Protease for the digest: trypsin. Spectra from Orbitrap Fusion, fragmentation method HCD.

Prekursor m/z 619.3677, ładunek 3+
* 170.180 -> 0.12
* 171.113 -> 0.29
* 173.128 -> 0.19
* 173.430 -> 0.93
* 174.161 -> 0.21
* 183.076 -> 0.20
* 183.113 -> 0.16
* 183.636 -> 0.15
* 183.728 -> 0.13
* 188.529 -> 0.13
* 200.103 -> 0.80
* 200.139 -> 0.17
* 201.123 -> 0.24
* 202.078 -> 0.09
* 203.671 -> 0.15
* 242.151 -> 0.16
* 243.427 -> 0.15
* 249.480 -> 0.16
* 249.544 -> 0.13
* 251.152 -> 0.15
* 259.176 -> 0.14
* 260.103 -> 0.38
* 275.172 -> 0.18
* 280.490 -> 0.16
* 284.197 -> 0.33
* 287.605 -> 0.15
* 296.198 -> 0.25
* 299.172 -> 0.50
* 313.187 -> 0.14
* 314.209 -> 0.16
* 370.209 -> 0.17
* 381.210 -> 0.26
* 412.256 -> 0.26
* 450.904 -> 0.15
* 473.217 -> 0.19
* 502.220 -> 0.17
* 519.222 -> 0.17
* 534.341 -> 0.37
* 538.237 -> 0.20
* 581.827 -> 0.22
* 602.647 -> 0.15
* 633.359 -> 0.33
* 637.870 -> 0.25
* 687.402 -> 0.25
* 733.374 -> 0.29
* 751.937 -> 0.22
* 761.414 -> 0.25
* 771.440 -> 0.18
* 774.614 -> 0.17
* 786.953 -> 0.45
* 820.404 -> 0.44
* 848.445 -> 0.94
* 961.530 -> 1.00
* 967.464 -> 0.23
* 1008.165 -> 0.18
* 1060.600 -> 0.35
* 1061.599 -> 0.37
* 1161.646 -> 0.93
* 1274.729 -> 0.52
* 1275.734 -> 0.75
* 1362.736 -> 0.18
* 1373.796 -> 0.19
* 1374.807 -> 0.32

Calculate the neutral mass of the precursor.
1855.081 Da, where the mass equals 3 times (m/z − 1.00728).

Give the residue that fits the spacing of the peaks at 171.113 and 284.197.
The separation is 113.084, consistent with leucine or isoleucine (L/I) at residue mass 113.084.

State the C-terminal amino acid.
Lysine (K).

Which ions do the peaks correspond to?
961.530 (y8+) | 848.445 (y7+) | 1161.646 (y10+) | 1275.734 (y11+ M+1) | 1274.729 (y11+) | 299.172 (internal AQV) | 786.953 (y14++) | 1061.599 (y9+ M+1) | 1060.600 (y9+) | 633.359 (y5+) | 284.197 (b3+) | 171.113 (b2+) | 412.256 (internal IAQV) | 381.210 (y6++) | 687.402 (y12++) | 296.198 (internal VLT-H2O) | 761.414 (y6+) | 637.870 (y11++) | 1373.796 (y12+) | 370.209 (internal GIAQ) | 242.151 (internal GIA) | 314.209 (internal VLT) | 313.187 (internal IAQ)

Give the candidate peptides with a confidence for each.
* LGIAQVLTVISQTQKEK 0.99